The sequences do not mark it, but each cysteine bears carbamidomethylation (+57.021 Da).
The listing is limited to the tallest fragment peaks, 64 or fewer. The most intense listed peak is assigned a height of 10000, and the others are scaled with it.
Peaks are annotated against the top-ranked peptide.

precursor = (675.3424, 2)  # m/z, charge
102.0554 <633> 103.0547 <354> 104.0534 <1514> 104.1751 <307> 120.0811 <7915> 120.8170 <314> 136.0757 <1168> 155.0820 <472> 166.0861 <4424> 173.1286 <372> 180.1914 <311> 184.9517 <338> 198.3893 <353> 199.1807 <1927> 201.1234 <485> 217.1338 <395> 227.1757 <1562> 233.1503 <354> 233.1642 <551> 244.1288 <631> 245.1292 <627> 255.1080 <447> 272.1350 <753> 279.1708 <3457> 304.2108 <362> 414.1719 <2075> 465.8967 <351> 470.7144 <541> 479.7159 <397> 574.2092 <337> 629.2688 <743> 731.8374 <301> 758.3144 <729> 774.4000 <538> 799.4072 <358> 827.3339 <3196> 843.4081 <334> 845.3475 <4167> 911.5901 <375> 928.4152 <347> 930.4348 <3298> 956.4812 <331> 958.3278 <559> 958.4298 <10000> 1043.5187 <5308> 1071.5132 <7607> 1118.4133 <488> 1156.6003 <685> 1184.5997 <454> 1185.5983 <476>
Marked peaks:
102.0554: immonium E
104.0534: immonium M
120.0811: immonium F
166.0861: y1+
173.1286: internal SL-CO
199.1807: internal LL-CO
201.1234: internal SL
227.1757: internal LL
255.1080: b2-NH3+
272.1350: b2+
279.1708: y2+
414.1719: b7-H2O++
470.7144: b8-H2O++
479.7159: b8++
629.2688: b5+
758.3144: b6+
827.3339: b7-H2O+
845.3475: b7+
930.4348: a8+
958.4298: b8+
1043.5187: a9+
1071.5132: b9+
1156.6003: a10+
1184.5997: b10+
1185.5983: b10+ iso1
Suggested sequence: DRPMEESLLLF
Probability: 99%
Other contenders: none
Modifications: none; Molecular formula: C60H96N14O19S; Monoisotopic mass: 1348.6697 Da; Precursor mass error: +0.4 ppm; Explained intensity: 85%; Organism: Homo sapiens; Measured neutral mass: 1348.670 Da; Peptide ends: one end was not made by the enzyme; Residues the ladder does not order: D1-R2, P3-E5

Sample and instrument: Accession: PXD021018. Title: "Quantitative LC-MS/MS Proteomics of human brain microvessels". organism=Homo sapiens. The proteins were cleaved with trypsin. These are HCD spectra acquired on Q Exactive HF.